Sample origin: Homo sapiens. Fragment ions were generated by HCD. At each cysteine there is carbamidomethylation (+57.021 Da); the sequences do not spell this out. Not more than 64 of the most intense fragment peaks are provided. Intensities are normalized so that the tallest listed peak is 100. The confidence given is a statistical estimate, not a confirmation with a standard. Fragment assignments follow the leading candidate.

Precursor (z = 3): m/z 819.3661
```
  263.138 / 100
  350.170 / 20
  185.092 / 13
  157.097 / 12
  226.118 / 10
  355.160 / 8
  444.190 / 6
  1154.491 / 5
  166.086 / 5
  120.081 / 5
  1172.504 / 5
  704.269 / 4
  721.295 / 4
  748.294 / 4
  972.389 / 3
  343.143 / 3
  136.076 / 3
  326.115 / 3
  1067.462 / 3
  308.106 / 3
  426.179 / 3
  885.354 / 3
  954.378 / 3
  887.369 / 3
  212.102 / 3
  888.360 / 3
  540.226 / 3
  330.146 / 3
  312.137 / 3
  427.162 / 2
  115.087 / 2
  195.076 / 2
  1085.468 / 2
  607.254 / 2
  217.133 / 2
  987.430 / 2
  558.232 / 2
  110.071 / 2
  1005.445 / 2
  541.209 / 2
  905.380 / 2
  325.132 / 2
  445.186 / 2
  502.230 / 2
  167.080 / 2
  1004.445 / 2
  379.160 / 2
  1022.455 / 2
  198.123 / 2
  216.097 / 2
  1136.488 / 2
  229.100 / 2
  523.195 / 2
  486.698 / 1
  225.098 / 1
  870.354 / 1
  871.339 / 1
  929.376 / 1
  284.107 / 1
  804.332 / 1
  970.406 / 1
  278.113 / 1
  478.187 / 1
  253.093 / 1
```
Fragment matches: 166.086 -> y1, 263.138 -> y2, 350.170 -> y3, 212.102 -> b2, 343.143 -> b3, 444.190 -> b4, 558.232 -> b5, 721.295 -> b6, 1022.455 -> b9, 195.076 -> b2-NH3, 325.132 -> b3-H2O, 326.115 -> b3-NH3, 426.179 -> b4-H2O, 427.162 -> b4-NH3, 540.226 -> b5-H2O, 541.209 -> b5-NH3, 704.269 -> b6-NH3, 804.332 -> b7-H2O, 905.380 -> b8-H2O, 1004.445 -> b9-H2O, 157.097 -> internal-SP-CO, 167.080 -> internal-SP-H2O, 185.092 -> internal-SP, 198.123 -> internal-PQ-CO, 216.097 -> internal-TN, 225.098 -> internal-HS, 226.118 -> internal-PQ, 229.100 -> internal-PM, 253.093 -> internal-DH, 278.113 -> internal-NY, 312.137 -> internal-PMT-H2O, 330.146 -> internal-PMT, 355.160 -> internal-PQE, 379.160 -> internal-TNY, 502.230 -> internal-PQEF, 607.254 -> internal-PMTNY, 748.294 -> internal-PQEFMD, 110.071 -> Imm-H, 120.081 -> Imm-F, 136.076 -> Imm-Y
Shortlist:
- NPMTNYTTVPQEFMDHSISPF - 0.90
Modifications: none | Bond coverage: 9 of 20 | Protein's organism: Homo sapiens | Neutral mass: 2455.076 Da | Order taken from the database: N1-P2, T7-V9, P10-I18